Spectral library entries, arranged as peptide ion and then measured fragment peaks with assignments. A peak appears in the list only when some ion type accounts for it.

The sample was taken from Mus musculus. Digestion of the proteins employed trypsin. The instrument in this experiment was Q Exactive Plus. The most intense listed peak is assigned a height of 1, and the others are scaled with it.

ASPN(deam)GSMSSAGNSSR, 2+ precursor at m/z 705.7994
1) 131.082 (0.034) (a(2))
2) 175.119 (0.036) (y(1))
3) 213.087 (0.127) (int(PN(deam)))
4) 270.109 (0.077) (int(PN(deam)G))
5) 520.248 (0.102) (y(5))
6) 591.282 (0.068) (y(6))
7) 617.758 (0.102) (y(13)-H2O++)
8) 626.765 (1.000) (y(13)++)
9) 661.271 (0.027) (y(14)-H2O++)
10) 670.280 (0.062) (y(14)++)
11) 678.310 (0.103) (y(7))
12) 765.349 (0.233) (y(8))
13) 896.388 (0.114) (y(9))
14) 983.412 (0.096) (y(10))
15) 1040.452 (0.134) (y(11))
16) 1155.476 (0.153) (y(12))
Confidence in the match: high, 98%